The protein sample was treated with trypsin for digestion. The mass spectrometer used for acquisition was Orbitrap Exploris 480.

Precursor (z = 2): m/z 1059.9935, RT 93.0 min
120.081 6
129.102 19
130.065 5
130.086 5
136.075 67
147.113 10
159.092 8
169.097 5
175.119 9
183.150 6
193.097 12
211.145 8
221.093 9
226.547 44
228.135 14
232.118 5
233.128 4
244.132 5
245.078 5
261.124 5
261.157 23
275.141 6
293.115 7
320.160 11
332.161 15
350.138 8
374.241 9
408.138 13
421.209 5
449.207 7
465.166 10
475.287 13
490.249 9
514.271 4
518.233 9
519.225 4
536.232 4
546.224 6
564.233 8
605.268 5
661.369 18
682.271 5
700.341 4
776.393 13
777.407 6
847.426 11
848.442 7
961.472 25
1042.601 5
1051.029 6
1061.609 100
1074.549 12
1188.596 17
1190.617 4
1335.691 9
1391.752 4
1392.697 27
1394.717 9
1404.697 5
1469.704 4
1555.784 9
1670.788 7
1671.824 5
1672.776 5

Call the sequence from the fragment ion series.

The precursor is at m/z 1059.9935, its charge is 2+, and its neutral mass is 2117.972 Da.

We read the y series from the C-terminus, starting from water plus a proton (19.018):
y1 147.113: +128.095 = K
y2 261.157: +114.044 = N
y3 374.241: +113.084 = L/I
y4 475.287: +101.046 = T
y5 661.369: +186.082 = W
y6 776.393: +115.024 = D
y7 847.426: +71.033 = A
y8 961.472: +114.046 = N
y9 1074.549: +113.077 = L/I
y10 1188.596: +114.047 = N
y12 1392.697: +204.101 = a gap, perhaps F + G
y14 1670.788: +278.091 = a gap, perhaps D + Y, or F + M, or M + M(+15.99)
From the final y ion to the full peptide (MH+): 448.19 = a gap of unknown composition

Here is the b series, read from the N-terminus and starting from a proton (1.007):
b ion 320.160: +319.153 = a gap, perhaps R + Y
b ion 449.207: +129.047 = E
b ion 564.233: +115.026 = D

Joining the ladders at b 564.233 and y 1392.697: 163.06 = Y

From these steps alone: [gap 319.153]EDY[gap 204.101]NLNADWTLNK. I and L are not distinguished.

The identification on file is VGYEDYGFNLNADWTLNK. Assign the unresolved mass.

319.153 Da is VGY, whose residues add up to 319.153.
204.101 Da is GF, whose residues add up to 204.090.
The whole peptide comes to 2117.969 Da, against 2117.972 measured.

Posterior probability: 99%
Explained peaks: 120.081 -> immonium F; 129.102 -> a2+; 130.086 -> y1-NH3+; 136.075 -> immonium Y; 147.113 -> y1+; 159.092 -> immonium W; 193.097 -> GY-CO internal; 221.093 -> GY internal; 228.135 -> NL internal; 244.132 -> y2-NH3+; 245.078 -> ED internal; 261.157 -> y2+; 293.115 -> YE internal; 320.160 -> b3+; 350.138 -> GYE internal; 374.241 -> y3+; 408.138 -> YED internal; 421.209 -> a4+; 449.207 -> b4+; 465.166 -> GYED internal; 475.287 -> y4+; 546.224 -> b5-H2O+; 564.233 -> b5+; 661.369 -> y5+; 776.393 -> y6+; 847.426 -> y7+; 961.472 -> y8+; 1074.549 -> y9+; 1188.596 -> y10+; 1335.691 -> y11+; 1392.697 -> y12+; 1555.784 -> y13+; 1670.788 -> y14+